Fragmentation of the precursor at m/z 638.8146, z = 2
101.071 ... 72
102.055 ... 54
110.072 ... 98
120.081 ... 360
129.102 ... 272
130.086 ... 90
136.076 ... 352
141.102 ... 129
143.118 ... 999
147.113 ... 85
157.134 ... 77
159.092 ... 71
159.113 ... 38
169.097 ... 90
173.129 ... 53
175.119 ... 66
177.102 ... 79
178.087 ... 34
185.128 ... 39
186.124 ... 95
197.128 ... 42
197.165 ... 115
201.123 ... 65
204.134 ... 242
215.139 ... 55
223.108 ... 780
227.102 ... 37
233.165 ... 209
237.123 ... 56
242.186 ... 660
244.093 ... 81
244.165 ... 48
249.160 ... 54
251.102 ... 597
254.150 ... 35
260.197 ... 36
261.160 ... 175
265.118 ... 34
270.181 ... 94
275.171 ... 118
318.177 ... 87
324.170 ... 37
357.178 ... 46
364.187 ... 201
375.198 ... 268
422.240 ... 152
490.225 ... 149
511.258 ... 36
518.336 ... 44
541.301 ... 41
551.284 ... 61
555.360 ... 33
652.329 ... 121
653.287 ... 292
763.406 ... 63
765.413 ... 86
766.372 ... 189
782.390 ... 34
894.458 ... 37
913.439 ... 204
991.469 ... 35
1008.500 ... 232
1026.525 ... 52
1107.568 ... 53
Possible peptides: {"SYIFIYD[+57.0215]GNK": "about even, 50%", "SYIFIYDGNK[+57.0215]": "less likely, 10%"}
Fragment assignments under the best match:
| m/z | ion |
|---|---|
| 120.081 | Imm-F |
| 129.102 | y1-H2O |
| 130.086 | y1-NH3 |
| 136.076 | Imm-Y |
| 147.113 | y1 |
| 223.108 | a2 |
| 233.165 | internal IF-CO |
| 251.102 | b2 |
| 261.160 | internal IF |
| 318.177 | y3 |
| 364.187 | b3 |
| 490.225 | y4 |
| 511.258 | b4 |
| 653.287 | y5 |
| 766.372 | y6 |
| 913.439 | y7 |
| 1026.525 | y8 |

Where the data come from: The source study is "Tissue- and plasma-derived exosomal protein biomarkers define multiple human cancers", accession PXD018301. Species in the dataset: Homo sapiens and Mus musculus. Conditions of this sample: strain: 4T1 (breast cancer cell line); material: exosomes from cell culture supernatant; extract: sequential ultracentrifugation, tryptic digest. For digestion, trypsin was used. Dissociation method: HCD.